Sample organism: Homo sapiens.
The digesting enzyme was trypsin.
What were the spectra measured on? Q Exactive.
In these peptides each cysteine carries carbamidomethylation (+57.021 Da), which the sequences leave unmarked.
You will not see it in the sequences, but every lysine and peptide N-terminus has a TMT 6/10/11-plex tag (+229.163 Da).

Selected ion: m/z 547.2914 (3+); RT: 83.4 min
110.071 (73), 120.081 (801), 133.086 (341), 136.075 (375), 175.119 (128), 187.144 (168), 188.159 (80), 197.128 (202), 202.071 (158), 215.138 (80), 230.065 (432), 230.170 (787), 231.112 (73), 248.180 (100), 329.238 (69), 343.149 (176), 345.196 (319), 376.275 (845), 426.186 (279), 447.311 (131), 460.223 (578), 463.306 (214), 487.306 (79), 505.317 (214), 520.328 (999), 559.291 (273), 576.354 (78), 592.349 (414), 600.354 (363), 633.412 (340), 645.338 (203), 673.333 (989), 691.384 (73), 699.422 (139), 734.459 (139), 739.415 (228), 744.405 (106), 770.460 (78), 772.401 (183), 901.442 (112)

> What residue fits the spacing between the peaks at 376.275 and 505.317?
Observed difference: 129.042. Matching residue: glutamate (E). Residue mass: 129.043.

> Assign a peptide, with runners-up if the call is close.
N[Deamidated]DVNVEFSEK 0.99

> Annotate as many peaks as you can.
376.275 = y1, 505.317 = y2, 592.349 = y3, 739.415 = y4, 345.196 = b1, 460.223 = b2, 559.291 = b3, 673.333 = b4, 772.401 = b5, 901.442 = b6, 487.306 = y2-H2O, 645.338 = a4, 744.405 = a5, 120.081 = imm. F, 230.170 = whole tag

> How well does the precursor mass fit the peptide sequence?
The error is +1.0 ppm relative to the theoretical m/z of 547.2908.

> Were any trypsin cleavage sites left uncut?
None were missed.

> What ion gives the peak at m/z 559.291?
It is b3 at m/z 559.291: the first 3 residues (NDV), charge 1+.

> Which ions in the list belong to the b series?
b1, b2, b3, b4, b5 and b6.